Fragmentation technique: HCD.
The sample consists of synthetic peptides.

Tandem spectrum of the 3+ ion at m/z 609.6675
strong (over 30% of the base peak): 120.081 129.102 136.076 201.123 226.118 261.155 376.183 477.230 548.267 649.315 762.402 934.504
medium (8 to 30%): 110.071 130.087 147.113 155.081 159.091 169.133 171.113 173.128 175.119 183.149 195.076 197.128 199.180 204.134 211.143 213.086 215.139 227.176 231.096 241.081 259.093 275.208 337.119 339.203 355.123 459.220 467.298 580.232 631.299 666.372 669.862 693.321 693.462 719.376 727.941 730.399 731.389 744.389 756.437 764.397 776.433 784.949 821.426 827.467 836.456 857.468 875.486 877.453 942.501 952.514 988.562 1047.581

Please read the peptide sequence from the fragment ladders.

In neutral form, the 3+ precursor at m/z 609.6675 has a mass of 1825.981 Da.

Series: y; read from: C-terminus; start: water plus a proton (19.018):
y1 147.113: +128.095 = K
y2 204.134: +57.021 = G
y3 261.155: +57.021 = G
y4 376.183: +115.028 = D
y5 477.230: +101.047 = T
y6 548.267: +71.037 = A
y7 649.315: +101.048 = T
y8 762.402: +113.087 = L/I
y9 875.486: +113.084 = L/I
y10 988.562: +113.076 = L/I
Final y -> MH+: 838.43 = a gap, not read here

b ladder, starting at 1.007 for a proton, read from the N-terminus:
b2 259.093: +258.086 = possibly E + E
b ion 952.514: +693.421 = a gap, not read here

Across the two ladders, b 259.093 to the complement of y 988.562: 580.34 = a gap, not read here

What the steps support is [gap 258.086][gap 580.34]LLLTATDGGK; they leave the rest open. I and L are not distinguished.

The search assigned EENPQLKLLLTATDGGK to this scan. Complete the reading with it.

258.086 = EE (calculated 258.085)
580.34 = NPQLK (calculated 580.333)
Total: 1825.979 Da calculated, 1825.981 Da from the precursor.

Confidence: near certain
Labelled peaks: 129.102 [y1-H2O] | 130.087 [y1-NH3] | 147.113 [y1] | 197.128 [internal LT-H2O] | 199.180 [internal LL-CO] | 204.134 [y2] | 215.139 [internal LT] | 226.118 [internal PQ] | 227.176 [internal LL] | 231.096 [a2] | 241.081 [b2-H2O] | 259.093 [b2] | 261.155 [y3] | 339.203 [internal PQL] | 355.123 [b3-H2O] | 376.183 [y4] | 459.220 [y5-H2O] | 467.298 [internal PQLK] | 477.230 [y5] | 548.267 [y6] | 580.232 [b5-H2O] | 631.299 [y7-H2O] | 649.315 [y7] | 693.321 [b6-H2O] | 693.462 [internal PQLKLL] | 744.389 [y8-H2O] | 762.402 [y8] | 784.949 [y15^2+] | 857.468 [y9-H2O] | 875.486 [y9] | 934.504 [b8-H2O] | 952.514 [b8] | 988.562 [y10] | 1047.581 [b9-H2O]